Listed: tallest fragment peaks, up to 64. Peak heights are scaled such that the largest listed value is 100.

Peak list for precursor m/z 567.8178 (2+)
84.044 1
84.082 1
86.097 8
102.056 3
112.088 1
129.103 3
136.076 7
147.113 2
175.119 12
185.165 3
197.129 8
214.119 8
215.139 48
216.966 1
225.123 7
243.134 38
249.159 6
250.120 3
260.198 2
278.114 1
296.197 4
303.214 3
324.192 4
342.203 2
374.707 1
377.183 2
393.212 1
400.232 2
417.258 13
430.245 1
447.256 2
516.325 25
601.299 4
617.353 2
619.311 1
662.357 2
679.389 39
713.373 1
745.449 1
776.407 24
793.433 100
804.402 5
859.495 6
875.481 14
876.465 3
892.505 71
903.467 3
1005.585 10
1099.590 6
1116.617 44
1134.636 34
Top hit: ELVNYVNKR (secure, 99%)
Mods: none | Formula: C50H83N15O15 | Intensity explained: 82% | Backbone bonds with an ion: 8 of 8 | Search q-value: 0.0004 | Neutral mass: 1133.621 Da
Fragment matches: E-18 immonium 84.044, K-17 immonium 84.082, L/I immonium 86.097, a1 102.056, R-17 immonium 112.088, Y immonium 136.076, y1 175.119, int(VN) 214.119, a2 215.139, b2-18 225.123, b2 243.134, int(NY-28) 250.120, int(NY) 278.114, y2 303.214, b3-18 324.192, b3 342.203, int(VNY) 377.183, y3-17 400.232, y3 417.258, y4 516.325, b5-18 601.299, b5 619.311, y5-17 662.357, y5 679.389, y6-17 776.407, y6 793.433, y7-17 875.481, y7 892.505, y8 1005.585, precursor 1134.636

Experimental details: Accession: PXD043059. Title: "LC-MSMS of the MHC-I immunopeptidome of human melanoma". The sample is from Homo sapiens. Digestion protocol: none (no protease). The instrument in this experiment was orbitrap.